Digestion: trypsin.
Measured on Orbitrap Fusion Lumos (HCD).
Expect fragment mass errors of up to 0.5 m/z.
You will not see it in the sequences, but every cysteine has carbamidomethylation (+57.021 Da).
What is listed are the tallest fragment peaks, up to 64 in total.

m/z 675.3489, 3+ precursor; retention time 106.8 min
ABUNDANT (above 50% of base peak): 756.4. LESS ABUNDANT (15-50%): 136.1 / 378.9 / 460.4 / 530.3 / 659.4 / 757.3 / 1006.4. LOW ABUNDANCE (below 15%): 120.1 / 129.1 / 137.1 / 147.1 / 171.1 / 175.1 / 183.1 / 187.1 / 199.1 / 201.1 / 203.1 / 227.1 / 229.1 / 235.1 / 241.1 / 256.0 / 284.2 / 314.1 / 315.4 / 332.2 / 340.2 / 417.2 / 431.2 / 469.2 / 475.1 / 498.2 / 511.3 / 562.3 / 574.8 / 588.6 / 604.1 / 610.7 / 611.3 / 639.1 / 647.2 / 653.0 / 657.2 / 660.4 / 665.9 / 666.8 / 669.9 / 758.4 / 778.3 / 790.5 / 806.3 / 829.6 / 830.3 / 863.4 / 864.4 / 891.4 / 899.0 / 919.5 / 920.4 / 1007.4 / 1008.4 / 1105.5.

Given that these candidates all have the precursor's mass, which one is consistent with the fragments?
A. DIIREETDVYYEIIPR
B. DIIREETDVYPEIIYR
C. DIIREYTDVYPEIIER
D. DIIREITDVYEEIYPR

DIIREYTDVYPEIIER, labeled C. Matched ions (b and y): 8 for A, 8 for B, 15 for C and 6 for D.

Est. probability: 99%
Peak assignments: 136.1 -> Imm-Y | 175.1 -> y1 | 201.1 -> a2 | 229.1 -> b2 | 378.9 -> y6 2+ | 417.2 -> y3 | 460.4 -> y7 2+ | 530.3 -> y4 | 659.4 -> y5 | 660.4 -> y5 iso1 | 756.4 -> y6 | 757.3 -> y6 iso1 | 790.5 -> b6 | 891.4 -> b7 | 919.5 -> y7 | 920.4 -> y7 iso1 | 1006.4 -> b8 | 1007.4 -> b8 iso1 | 1105.5 -> b9